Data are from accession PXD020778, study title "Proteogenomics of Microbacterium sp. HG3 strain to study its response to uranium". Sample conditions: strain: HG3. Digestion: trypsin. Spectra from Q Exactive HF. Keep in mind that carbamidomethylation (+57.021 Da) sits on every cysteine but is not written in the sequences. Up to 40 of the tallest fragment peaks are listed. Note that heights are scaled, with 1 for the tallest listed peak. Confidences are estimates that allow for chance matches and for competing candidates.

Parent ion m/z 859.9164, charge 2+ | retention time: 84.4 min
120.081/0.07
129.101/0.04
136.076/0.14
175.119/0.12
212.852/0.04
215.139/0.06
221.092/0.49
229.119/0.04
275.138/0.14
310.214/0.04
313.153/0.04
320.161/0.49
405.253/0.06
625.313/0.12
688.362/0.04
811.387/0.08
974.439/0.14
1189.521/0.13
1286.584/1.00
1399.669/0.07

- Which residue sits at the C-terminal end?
  Arginine [R].

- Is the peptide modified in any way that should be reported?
  No, none.

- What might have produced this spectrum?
  YGVLPSQYADFATMR
Estimated probability: 99%

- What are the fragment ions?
  F immonium at 120.081; Y immonium at 136.076; y1 at 175.119; b2 at 221.092; int VLP at 310.214; int PSQ at 313.153; b3 at 320.161; y5 at 625.313; y8 at 974.439; y10 at 1189.521; y11 at 1286.584; y12 at 1399.669

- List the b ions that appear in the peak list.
  b2 and b3.

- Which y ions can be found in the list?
  y1, y5, y8, y10, y11 and y12.